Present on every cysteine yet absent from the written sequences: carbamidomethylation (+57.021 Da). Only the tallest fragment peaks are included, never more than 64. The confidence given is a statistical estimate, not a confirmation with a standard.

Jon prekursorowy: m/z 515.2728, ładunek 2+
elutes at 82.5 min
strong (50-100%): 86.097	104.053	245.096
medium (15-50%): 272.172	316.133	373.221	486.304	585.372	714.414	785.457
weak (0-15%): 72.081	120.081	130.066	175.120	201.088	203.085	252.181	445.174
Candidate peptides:
1) (+42.01)-AMAEVLTPR (almost certain, 99%)
Modified residues: acetylation on the N-terminus; Molecular formula: C44H76N12O14S; Monoisotopic mass: 1028.5325 Da; Precursor error: -1.4 ppm; Bonds covered: 7 of 8; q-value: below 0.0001; Precursor neutral mass: 1028.531 Da; Residues the ladder does not order: A1-M2
Ions assigned: y1+ at 175.120; y2+ at 272.172; y3+ at 373.221; y4+ at 486.304; y5+ at 585.372; y6+ at 714.414; y7+ at 785.457; b2+ at 245.096; b3+ at 316.133; b4+ at 445.174; internal AE at 201.088; internal MA at 203.085; V immonium at 72.081; L/I immonium at 86.097; M immonium at 104.053

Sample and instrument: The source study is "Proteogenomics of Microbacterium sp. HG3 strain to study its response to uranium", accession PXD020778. The sample originates from Microbacterium sp. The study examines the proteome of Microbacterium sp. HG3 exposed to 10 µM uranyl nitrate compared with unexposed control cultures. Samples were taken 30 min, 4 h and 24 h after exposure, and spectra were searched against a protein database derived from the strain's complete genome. The sample: strain: HG3. The proteins underwent trypsin digestion. Instrument | Q Exactive HF.